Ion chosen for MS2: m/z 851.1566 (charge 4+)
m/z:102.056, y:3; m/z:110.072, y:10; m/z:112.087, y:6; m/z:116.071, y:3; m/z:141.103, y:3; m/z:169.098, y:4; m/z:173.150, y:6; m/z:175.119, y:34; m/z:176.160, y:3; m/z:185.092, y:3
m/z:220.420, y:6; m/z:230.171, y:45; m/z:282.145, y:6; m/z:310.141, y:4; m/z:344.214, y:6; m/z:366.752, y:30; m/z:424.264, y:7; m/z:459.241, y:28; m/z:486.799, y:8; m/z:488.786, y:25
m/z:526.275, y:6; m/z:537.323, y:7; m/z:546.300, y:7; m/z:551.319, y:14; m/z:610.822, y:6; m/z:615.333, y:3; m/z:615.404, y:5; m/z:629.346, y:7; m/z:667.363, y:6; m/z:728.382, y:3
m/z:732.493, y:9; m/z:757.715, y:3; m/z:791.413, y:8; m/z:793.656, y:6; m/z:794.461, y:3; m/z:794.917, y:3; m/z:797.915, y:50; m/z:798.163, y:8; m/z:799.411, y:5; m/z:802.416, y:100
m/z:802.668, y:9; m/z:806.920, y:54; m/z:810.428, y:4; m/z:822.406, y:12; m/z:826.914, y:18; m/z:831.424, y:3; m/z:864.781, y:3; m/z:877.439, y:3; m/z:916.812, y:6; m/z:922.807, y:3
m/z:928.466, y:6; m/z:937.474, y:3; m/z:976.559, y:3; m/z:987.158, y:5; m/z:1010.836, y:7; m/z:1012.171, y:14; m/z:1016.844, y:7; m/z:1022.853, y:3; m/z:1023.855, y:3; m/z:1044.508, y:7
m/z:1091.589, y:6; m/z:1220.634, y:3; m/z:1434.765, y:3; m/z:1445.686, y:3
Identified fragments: 175.119 y_1 +R, 732.493 y_4 +TK(+229.16)V, 366.752 y_4^2+, 424.264 y_5^2+ +D, 976.559 y_6 +E, 488.786 y_6^2+, 1091.589 y_7 +D, 546.300 y_7^2+, 1220.634 y_8 +E, 610.822 y_8^2+, 667.363 y_9^2+ +I, 1434.765 y_10 +T, 344.214 b_1 +(+229.16)-N, 459.241 b_2 +D, 615.333 b_4 +GV, 486.799 b_5^2+ +K(+229.16), 551.319 b_6^2+ +E, 629.346 b_8-H3PO4^2+, 102.056 E immonium, 112.087 R-NH3 immonium, 230.171 intact tag
Peptide: (+229.16)-NDGVK(+229.16)ESS(+79.97)ES(+79.97)TNTTIEDEDTK(+229.16)VR (outside chance); alternatively (+229.16)-NDGVK(+229.16)ESS(+79.97)EST(+79.97)NTTIEDEDTK(+229.16)VR (outside chance); alternatively (+229.16)-NDGVK(+229.16)ES(+79.97)SES(+79.97)TNTTIEDEDTK(+229.16)VR (outside chance); alternatively (+229.16)-NDGVK(+229.16)ESS(+79.97)ESTNT(+79.97)TIEDEDTK(+229.16)VR (outside chance)
Positional isomers that this scan does not fully resolve.

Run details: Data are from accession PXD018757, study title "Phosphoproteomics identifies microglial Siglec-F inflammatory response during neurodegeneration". Biological source: Mus musculus. Phosphoproteomics of mouse models of neurodegeneration (CK-p25, 5XFAD, Tau P301S) in hippocampus and cortex, compared with wild-type or control mice. TMT-multiplexed peptides were enriched for phosphotyrosine, MAPK/CDK substrate motifs or global phosphopeptides. Conditions of this sample: method: TMT labelled, phosphopeptide enrichment, LC-MS/MS. Protein cleavage by trypsin. Fragmentation used: HCD.